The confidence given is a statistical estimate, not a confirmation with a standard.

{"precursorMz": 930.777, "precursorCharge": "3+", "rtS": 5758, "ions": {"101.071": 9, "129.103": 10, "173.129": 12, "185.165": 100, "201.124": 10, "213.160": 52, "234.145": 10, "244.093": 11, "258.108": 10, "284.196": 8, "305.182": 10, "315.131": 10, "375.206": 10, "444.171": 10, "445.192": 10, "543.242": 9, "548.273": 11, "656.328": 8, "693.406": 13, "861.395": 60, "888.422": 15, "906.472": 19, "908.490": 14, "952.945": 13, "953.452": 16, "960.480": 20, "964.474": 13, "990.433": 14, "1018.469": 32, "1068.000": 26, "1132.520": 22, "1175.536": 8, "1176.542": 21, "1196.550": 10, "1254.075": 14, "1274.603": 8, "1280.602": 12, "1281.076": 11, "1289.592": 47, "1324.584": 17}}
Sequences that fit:
1. VIADQEVMETNRVESVEPSENEASK - 0.99
Molecular formula: C114H188N32O47S; Cleavages seen: 14 of 24; Organism: Homo sapiens; Measured neutral mass: 2789.309 Da
Ions assigned:
- immonium Q, 101.071
- y1-H2O+, 129.103
- a2+, 185.165
- b2+, 213.160
- y2+, 234.145
- int. DQ, 244.093
- int. QE, 258.108
- b3+, 284.196
- y3+, 305.182
- int. ADQ, 315.131
- int. ADQE, 444.171
- int. ESVE, 445.192
- y5+, 548.273
- b6+, 656.328
- y8+, 861.395
- y16++, 888.422
- y17++, 952.945
- y17++ iso1, 953.452
- y9+, 990.433
- y18++, 1018.469
- y19++, 1068.000
- y20++, 1132.520
- y11+, 1176.542
- y21++, 1196.550
- y22++, 1254.075
- y23-NH3++, 1281.076
- y23++, 1289.592

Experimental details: Sampled organism(s): Homo sapiens. Sample details: material: cultured cells; method: SILAC triplex (light, medium, heavy), Q Exactive HCD DDA; mixed cell types: embryonic stem cells, embryonic stem cell-derived MSC, bone marrow-derived MSC; extract: nuclear protein fraction; fraction: 1. How were the ions fragmented? By HCD.